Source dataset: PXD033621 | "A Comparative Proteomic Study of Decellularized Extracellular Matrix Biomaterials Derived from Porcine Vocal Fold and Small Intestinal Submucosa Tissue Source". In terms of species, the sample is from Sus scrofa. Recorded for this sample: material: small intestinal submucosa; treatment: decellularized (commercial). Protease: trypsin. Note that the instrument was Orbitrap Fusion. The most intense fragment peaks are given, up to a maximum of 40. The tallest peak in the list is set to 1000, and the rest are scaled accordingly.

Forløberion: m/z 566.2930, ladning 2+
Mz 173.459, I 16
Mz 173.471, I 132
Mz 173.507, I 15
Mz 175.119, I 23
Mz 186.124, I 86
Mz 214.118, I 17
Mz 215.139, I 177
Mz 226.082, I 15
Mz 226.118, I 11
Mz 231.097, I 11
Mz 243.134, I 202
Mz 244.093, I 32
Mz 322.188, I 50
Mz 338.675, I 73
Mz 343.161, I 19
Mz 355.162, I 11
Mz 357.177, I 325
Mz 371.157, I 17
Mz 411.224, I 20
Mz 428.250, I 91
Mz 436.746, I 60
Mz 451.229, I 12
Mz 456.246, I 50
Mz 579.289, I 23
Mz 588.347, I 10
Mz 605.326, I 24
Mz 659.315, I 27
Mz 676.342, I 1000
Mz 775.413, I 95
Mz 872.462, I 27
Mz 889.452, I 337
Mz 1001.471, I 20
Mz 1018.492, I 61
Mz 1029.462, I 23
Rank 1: IENVPQEFR (confidence 99%)
Elemental formula: C50H78N14O16
Theoretical neutral mass: 1130.5720 Da
Precursor error: -0.5 ppm
Bonds covered: 8 of 8
Observed mass: 1130.571 Da
Order not fixed by the main ion series: none
Matched peaks:
| m/z | ion |
|---|---|
| 676.342 | y_5 |
| 889.452 | y_7 |
| 357.177 | b_3 |
| 243.134 | b_2 |
| 215.139 | a_2 |
| 775.413 | y_6 |
| 428.250 | a_4 |
| 186.124 | NV-CO internal |
| 338.675 | y_5(2+) |
| 1018.492 | y_8 |
| 322.188 | y_2 |
| 456.246 | b_4 |
| 244.093 | EN internal |
| 659.315 | y_5-NH3 |
| 579.289 | y_4 |
| 175.119 | y_1 |
| 1001.471 | y_8-NH3 |
| 343.161 | ENV internal |
| 214.118 | NV internal |
| 226.082 | EN-H2O internal |
| 451.229 | y_3 |
| 226.118 | PQ internal |
| 355.162 | PQE internal |